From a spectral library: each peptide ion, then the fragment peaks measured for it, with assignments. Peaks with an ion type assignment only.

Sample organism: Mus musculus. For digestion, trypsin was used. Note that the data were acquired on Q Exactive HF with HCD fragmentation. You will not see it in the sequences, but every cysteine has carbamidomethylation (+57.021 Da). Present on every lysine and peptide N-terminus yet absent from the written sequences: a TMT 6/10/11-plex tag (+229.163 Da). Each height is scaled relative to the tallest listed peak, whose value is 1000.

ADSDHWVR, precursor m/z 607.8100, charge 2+
110.072  507 immonium H
158.092  73 y1-NH3
159.092  525 immonium W
175.119  569 y1
230.170  535 cleaved tag
273.212  111 a1
274.187  61 y2
296.150  56 int HW-CO
301.207  131 b1
324.145  224 int HW
378.179  184 b5²⁺
416.234  237 b2
443.240  67 y3-NH3
460.266  85 y3
580.299  110 y4-NH3
597.325  878 y4
618.293  1000 b4
727.357  141 a5
755.352  417 b5
799.385  173 y6
941.428  73 b6
ID confidence: 0.99

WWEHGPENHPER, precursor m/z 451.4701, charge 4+
102.055  69 immonium E
110.072  1000 immonium H
112.087  35 immonium R-NH3
155.081  74 int GP
158.092  40 y1-NH3
159.092  69 immonium W
175.119  318 y1
195.088  55 int HG
199.108  65 int PE-CO
201.111  68 y3²⁺
227.103  74 int PE
230.170  210 cleaved tag
304.161  92 y2
341.145  44 int PEN
384.188  51 y3-NH3
388.254  59 a1
401.214  382 y3
416.249  204 b1
434.719  49 b4²⁺
463.229  39 b5²⁺
538.273  66 y4
574.336  47 a2
602.331  100 b2
652.316  49 y5
703.376  75 a3
731.371  217 b3
781.359  42 y6
868.430  33 b4
878.409  30 y7
935.432  51 y8
ID confidence: 0.99

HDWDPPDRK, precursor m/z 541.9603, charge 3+
110.072  171 immonium H
112.087  75 immonium R-NH3
230.170  1000 cleaved tag
266.692  166 y2²⁺
339.234  77 a1
364.218  82 y4-NH3²⁺
367.229  135 b1
376.276  212 y1
412.743  75 y5-NH3²⁺
421.258  560 y5²⁺
466.241  88 int PPDR
482.256  383 b2
630.378  68 y3-NH3
783.362  261 b4
ID confidence: 0.99